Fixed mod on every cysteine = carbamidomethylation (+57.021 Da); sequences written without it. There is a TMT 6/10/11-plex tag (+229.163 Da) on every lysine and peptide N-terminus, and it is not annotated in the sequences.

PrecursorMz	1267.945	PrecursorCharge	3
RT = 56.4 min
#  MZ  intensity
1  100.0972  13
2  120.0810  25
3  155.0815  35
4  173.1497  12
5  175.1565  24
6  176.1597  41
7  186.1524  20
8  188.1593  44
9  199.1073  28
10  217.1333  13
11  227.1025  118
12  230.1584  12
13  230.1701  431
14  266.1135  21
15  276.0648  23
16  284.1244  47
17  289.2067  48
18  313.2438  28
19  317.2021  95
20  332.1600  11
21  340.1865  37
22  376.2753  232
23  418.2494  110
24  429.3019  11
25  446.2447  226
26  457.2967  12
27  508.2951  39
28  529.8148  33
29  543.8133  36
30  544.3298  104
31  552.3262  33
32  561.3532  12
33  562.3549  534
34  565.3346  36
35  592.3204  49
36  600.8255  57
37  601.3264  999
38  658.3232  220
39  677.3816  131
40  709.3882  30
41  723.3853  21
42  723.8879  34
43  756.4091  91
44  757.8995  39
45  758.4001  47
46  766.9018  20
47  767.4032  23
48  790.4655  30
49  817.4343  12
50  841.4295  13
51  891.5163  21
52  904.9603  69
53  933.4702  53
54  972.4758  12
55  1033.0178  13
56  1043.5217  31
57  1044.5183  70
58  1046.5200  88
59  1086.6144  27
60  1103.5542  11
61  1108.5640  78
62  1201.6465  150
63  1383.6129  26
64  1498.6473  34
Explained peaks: 376.28 = y1, 562.35 = y2, 677.38 = y3, 790.47 = y4, 891.52 = y5, 1108.56 = y7, 1383.61 = y9, 1498.65 = y10, 317.20 = b1, 446.24 = b2, 658.32 = b4, 508.30 = b5^2, 1086.61 = b6, 543.81 = b6^2, 1201.65 = b7, 601.33 = b7^2, 723.39 = b9^2, 766.90 = b10^2, 904.96 = b12^2, 933.47 = b13^2, 1046.52 = b15^2, 592.32 = b7-H2O^2, 757.90 = b10-H2O^2, 289.21 = a1, 418.25 = a2, 155.08 = GP internal, 199.11 = EP-CO internal, 227.10 = EP internal, 276.06 = DC internal, 284.12 = ADP internal, 332.16 = PFS internal, 340.19 = PEI internal, 429.30 = KA internal, 544.33 = DKA internal, 756.41 = PDKAD internal, 120.08 = imm F, 230.17 = cleaved tag, 723.89 = b9^2 13C, 758.40 = b10-H2O^2 13C, 767.40 = b10^2 13C
Candidate sequences: {"SEPDKADPFSFEGPEIVDCDGCTIDWK": "99%"}
PTMs: only the fixed ones | Molecular formula: C159[13C]12H256N35[15N]3O55S2 | Calculated mass: 3800.8158 Da | Bond coverage: 19 of 26 | Source protein: Nucleosome assembly protein 1-like 4 (Nap1l4, Q78ZA7) | Species: Mus musculus | Order taken from the database: P3-D4, P8-F9, F11-E12, P14-E15, I16-V17, C19-D20, G21-C22

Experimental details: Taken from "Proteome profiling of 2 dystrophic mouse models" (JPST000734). In terms of species, the sample is from Mus musculus. Proteome profiling of tibialis anterior muscle from wild-type C57BL/6 mice and two dystrophin-deficient Duchenne muscular dystrophy models (mdx and mdx52) at three ages, with three mice per group. Each age was analysed as one TMT10 set containing all three genotypes, then fractionated by peptide isoelectric focusing. Sample details: strain: C57BL/6 background; material: tibialis anterior muscle; health: mixed: healthy and Duchenne muscular dystrophy models; time: 16 weeks of age; multiplexed genotypes: wild type, mdx, mdx52 (3 mice each); fraction: IEF fraction 07. Enzyme: trypsin. Mass spectrometer Q Exactive, fragmentation HCD.